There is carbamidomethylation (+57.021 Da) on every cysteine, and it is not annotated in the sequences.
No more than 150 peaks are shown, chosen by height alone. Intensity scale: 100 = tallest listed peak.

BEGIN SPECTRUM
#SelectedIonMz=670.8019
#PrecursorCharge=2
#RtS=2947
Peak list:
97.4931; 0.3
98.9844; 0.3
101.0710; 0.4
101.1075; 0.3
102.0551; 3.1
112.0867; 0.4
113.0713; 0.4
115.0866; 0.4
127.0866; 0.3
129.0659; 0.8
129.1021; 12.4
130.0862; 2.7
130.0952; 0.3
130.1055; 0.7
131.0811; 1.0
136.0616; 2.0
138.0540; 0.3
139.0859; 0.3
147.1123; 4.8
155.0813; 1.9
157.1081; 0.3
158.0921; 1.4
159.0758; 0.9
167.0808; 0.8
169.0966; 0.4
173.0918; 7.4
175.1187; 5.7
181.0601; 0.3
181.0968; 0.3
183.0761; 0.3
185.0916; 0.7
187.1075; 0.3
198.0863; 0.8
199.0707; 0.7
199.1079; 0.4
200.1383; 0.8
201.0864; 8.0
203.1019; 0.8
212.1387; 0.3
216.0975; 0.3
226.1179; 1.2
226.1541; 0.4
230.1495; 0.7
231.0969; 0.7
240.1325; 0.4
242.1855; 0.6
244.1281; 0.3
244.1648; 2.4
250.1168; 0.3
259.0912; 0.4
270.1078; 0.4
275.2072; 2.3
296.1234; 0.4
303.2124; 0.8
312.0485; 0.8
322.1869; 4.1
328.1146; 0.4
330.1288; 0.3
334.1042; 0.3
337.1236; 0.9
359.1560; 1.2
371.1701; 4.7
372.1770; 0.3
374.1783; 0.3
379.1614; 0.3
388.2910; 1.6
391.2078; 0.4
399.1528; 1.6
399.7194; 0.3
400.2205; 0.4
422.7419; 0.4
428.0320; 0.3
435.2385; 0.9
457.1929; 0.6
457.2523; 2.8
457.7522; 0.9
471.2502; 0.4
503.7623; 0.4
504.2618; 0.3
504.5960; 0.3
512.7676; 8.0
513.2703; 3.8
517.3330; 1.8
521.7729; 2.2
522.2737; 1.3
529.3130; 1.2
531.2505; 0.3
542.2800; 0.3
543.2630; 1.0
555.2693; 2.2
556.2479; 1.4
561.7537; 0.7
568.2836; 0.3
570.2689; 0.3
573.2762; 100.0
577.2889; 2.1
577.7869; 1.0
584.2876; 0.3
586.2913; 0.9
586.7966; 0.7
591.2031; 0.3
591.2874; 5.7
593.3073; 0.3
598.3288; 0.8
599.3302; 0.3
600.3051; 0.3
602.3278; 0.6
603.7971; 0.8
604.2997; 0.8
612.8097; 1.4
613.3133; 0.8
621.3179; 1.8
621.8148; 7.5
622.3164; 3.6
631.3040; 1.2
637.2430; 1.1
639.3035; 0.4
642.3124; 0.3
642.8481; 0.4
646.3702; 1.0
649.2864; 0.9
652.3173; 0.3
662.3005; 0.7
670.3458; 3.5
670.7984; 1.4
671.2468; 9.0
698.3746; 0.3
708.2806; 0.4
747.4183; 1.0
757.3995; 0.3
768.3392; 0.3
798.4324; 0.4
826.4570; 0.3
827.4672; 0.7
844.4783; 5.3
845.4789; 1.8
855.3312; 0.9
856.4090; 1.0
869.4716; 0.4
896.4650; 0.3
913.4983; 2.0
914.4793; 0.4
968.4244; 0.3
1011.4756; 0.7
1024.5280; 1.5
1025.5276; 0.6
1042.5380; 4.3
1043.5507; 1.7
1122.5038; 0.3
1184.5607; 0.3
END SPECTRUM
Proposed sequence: AEES(ph)PTEELKK, 99%
Chemical formula: C53H90N13O25P
Explained intensity: 30%
Observed mass: 1339.589 Da
Stretches of unproven order: A1-E2
Assigned peaks: y1 147.1123 | y2 275.2072 | y3 388.2910 | y4 517.3330 | y5 646.3702 | y6 747.4183 | y7 844.4783 | y7^2 422.7419 | y8 1011.4756 | b2 201.0864 | b3 330.1288 | y1-H2O 129.1021 | y1-NH3 130.0862 | y7-H2O 826.4570 | y8-H3PO4 913.4983 | y8-H3PO4^2 457.2523 | y9-H3PO4 1042.5380 | y9-H2O 1122.5038 | y9-H3PO4^2 521.7729 | y9-H2O^2 561.7537 | y10-H3PO4^2 586.2913 | b2-H2O 183.0761 | b4-H3PO4 399.1528 | b8-H3PO4 855.3312 | b9-H3PO4 968.4244 | a2 173.0918 | p-H3PO4^2 621.8148 | p^2 670.7984 | int(EEL) 372.1770 | int(PTEE) 457.1929 | int(PTEELK) 698.3746 | K immonium 101.1075 | E immonium 102.0551 | y1-H2O iso1 130.1055 | y8-H3PO4^2 iso1 457.7522 | y9-H3PO4^2 iso1 522.2737 | y10-H3PO4^2 iso1 586.7966 | p-H3PO4^2 iso1 622.3164 | y7 iso1 845.4789 | y9-H3PO4 iso1 1043.5507

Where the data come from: Organisms in this study: Macaca mulatta and Rattus norvegicus. Conditions of this sample: material: dorsolateral prefrontal cortex; time: 28.6 years of age; age group: aged; extract: heat-stable fraction, TiO2 phosphopeptide enrichment. Proteolysis was carried out with trypsin. Instrument: Q Exactive.